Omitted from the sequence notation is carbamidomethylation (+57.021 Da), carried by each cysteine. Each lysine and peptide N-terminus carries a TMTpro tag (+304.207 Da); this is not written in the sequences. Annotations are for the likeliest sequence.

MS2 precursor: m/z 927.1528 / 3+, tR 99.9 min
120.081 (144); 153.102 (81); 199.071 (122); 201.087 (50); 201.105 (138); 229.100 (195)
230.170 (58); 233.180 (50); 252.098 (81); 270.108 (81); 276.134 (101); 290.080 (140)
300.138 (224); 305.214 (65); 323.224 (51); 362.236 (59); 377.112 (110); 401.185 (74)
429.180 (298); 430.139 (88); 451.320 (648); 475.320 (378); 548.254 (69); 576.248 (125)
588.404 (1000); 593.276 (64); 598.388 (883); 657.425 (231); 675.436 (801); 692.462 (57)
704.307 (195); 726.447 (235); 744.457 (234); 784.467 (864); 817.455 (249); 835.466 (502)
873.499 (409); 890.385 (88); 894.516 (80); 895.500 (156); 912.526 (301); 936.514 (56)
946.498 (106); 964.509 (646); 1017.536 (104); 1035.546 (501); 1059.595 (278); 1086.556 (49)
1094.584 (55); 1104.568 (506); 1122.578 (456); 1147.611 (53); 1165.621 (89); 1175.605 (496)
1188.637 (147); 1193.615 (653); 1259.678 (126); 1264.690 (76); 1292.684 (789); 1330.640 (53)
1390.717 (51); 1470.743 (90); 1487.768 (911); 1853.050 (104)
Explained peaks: y1 (451.320), y2 (598.388), y3 (784.467), y4 (912.526), y5 (1059.595), y6 (1188.637), y7 (1259.678), y8 (1390.717), y9 (1487.768), b1 (362.236), b2 (475.320), b3 (588.404), b4 (675.436), b5 (835.466), b6 (964.509), b7 (1035.546), b8 (1122.578), b9 (1193.615), b10 (1292.684), y4-H2O (894.516), y4-NH3 (895.500), y9-NH3 (1470.743), b4-H2O (657.425), b5-H2O (817.455), b6-H2O (946.498), b7-H2O (1017.536), b8-H2O (1104.568), b9-H2O (1175.605), a6 (936.514), a8 (1094.584), a9 (1165.621), a10 (1264.690), int(EA) (201.087), int(PM-CO) (201.105), int(PM) (229.100), int(FQ) (276.134), int(CE) (290.080), int(PMA) (300.138), int(SCE) (377.112), int(PMAE) (429.180), int(PMAEF) (576.248), int(PMAEFQ) (704.307), imm F (120.081), intact tag (305.214)
First choice: GILSCEASAVPMAEFQWFK
Match confidence: near certain
Formula: C115[13C]14H197N25[15N]4O34S2
Calculated mass: 2778.4370 Da
Intensity explained: 87%
Taxon: Rattus norvegicus
Observed mass: 2778.437 Da
Residues the ladder does not order: none

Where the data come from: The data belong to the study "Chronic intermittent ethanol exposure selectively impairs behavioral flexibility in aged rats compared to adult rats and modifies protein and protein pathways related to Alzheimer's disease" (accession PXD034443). The sample was obtained from Rattus norvegicus. Digestion was done with trypsin. Analysis was carried out on Q Exactive HF.